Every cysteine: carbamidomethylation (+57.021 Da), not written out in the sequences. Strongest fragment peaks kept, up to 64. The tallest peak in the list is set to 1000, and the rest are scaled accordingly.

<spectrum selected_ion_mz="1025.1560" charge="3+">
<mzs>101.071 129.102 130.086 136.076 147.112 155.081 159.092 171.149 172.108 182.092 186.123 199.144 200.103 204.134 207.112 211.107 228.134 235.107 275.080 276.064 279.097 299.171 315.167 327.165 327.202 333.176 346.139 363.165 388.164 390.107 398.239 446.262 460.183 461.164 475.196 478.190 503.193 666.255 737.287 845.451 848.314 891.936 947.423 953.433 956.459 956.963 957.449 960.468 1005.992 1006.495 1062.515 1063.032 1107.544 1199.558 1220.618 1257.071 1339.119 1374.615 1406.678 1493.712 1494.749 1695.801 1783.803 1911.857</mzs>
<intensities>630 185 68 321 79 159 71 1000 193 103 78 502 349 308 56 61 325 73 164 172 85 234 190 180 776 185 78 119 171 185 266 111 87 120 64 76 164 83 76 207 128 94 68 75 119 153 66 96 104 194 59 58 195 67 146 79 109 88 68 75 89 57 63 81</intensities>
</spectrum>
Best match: VVQAYDCNLVESTTSWLFDRNEIEGK
How sure: firm, 99%
Mods: only the fixed ones; Chemical formula: C134H205N35O46S; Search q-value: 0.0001; Species: Neurospora crassa; Order not fixed by the main ion series: C7-N8, S15-W16, R20-E22
Peak identities: imm Q at 101.071, y1-H2O at 129.102, y1-NH3 at 130.086, imm Y at 136.076, y1 at 147.112, imm W at 159.092, a2 at 171.149, internal QA-CO at 172.108, y2-H2O at 186.123, b2 at 199.144, internal QA at 200.103, y2 at 204.134, internal AY-CO at 207.112, internal VQ at 228.134, internal AY at 235.107, internal CN at 275.080, internal DC at 276.064, internal YD at 279.097, internal VQA at 299.171, y3-H2O at 315.167, b3 at 327.202, y3 at 333.176, internal QAY at 363.165, internal CNL at 388.164, internal DCN at 390.107, b4 at 398.239, y4 at 446.262, internal QAYD at 478.190, internal DCNL at 503.193, y7 at 845.451, y15²⁺ at 891.936, y16²⁺ at 956.459, y16²⁺ isotope at 956.963, y8 at 960.468, y17²⁺ at 1005.992, y17²⁺ isotope at 1006.495, y18²⁺ at 1062.515, y9 at 1107.544, y20²⁺ at 1199.558, y10 at 1220.618, y21²⁺ at 1257.071, y12 at 1493.712, y14 at 1695.801

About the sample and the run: Organism(s): Neurospora crassa. Sample details: strain: FGSC 2489; genotype: wild type; medium: Vogel's salts, pre-grown on 2% sucrose; treatment: glucomannodextrins; dose: 2 mM; time: 2 minute. Digestion of the proteins employed trypsin. Spectra were acquired on Q Exactive.